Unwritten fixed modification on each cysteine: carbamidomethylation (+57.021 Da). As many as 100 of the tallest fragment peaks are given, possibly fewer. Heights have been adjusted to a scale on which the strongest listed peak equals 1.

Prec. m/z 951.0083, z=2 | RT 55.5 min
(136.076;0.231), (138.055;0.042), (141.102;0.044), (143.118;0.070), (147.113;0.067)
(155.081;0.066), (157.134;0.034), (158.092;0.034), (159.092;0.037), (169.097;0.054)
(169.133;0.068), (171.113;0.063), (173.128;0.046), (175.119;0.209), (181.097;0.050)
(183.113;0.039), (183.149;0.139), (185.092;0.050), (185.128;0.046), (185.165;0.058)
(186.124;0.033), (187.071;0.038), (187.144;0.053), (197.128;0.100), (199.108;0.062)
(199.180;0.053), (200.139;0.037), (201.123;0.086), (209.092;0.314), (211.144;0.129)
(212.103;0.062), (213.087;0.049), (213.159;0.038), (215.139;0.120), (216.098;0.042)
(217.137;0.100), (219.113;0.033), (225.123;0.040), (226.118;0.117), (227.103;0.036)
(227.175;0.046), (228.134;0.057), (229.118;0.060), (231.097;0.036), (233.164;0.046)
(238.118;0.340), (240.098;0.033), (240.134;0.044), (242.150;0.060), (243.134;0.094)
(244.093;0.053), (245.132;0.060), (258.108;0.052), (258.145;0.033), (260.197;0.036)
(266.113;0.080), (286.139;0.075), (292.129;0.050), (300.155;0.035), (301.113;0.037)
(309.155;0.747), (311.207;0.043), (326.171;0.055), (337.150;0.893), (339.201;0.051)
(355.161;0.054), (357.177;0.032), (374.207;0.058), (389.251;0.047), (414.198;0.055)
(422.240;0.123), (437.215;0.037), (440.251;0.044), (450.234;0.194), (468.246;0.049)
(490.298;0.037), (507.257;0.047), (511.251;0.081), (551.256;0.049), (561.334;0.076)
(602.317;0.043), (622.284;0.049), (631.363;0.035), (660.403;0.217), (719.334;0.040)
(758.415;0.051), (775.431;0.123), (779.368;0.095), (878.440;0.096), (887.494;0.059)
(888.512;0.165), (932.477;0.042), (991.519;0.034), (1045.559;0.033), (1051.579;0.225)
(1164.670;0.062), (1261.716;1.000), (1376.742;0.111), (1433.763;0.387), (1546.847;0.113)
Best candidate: EPGALGDPLYLDVATTLR
Certainty: secure, 99%
Chemical formula: C85H137N21O28
Monoisotopic mass: 1899.9942 Da
Error: +4.1 ppm
Intensity explained: 65%
Bond coverage: 14 of 17
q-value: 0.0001
Taxon: Roseburia intestinalis
Precursor neutral mass: 1900.002 Da
Order taken from the database: E1-P2, G3-A4, T16-L17
Matched peaks: y(11) = 1261.716, b(4)-18 = 337.150, y(13) = 1433.763, b(2)-18 = 209.092, Imm-Y = 136.076, y(9) = 1051.579, y(6) = 660.403, y(1) = 175.119, b(5)-18 = 450.234, y(8) = 888.512, internal-PL-28 = 183.149, internal-PL = 211.144, y(7) = 775.431, internal-TL = 215.139, internal-PGA = 226.118, y(14) = 1546.847, y(12) = 1376.742, internal-TL-18 = 197.128, internal-LD-28 = 201.123, internal-PGALGD = 511.251, b(3)-18 = 266.113, y(5) = 561.334, internal-LGD = 286.139, internal-LG-28 = 143.118, internal-PG = 155.081, internal-LG = 171.113, y(10) = 1164.670, a(2) = 199.108, internal-LD = 229.118, internal-GAL = 242.150, internal-PLY = 374.207, internal-DPL = 326.171, b(4) = 355.161, internal-TL-28 = 187.144, internal-PGAL = 339.201, internal-DP-28 = 185.092, b(5) = 468.246, internal-DP = 213.087, b(7)-18 = 622.284, y(3) = 389.251, b(6)-18 = 507.257, internal-AL = 185.128, a(5) = 440.251, internal-PLYLD = 602.317, b(8)-18 = 719.334, y(4) = 490.298, b(2) = 227.103, y(11)^2 = 631.363, internal-AL-28 = 157.134, y(1)-17 = 158.092, internal-ALGD = 357.177

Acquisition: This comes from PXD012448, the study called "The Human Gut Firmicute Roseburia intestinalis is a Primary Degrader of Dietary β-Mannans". Sample origin: Roseburia intestinalis L1-82. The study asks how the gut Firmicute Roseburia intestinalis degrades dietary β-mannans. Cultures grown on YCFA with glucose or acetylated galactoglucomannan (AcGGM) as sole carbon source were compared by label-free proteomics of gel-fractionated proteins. Experimental condition: strain: L1-82; genome: PRJNA30005; medium: YCFA with 0.5% glucose; time: mid-exponential phase. Digestion enzyme: trypsin. Spectra from Q Exactive, fragmentation method HCD.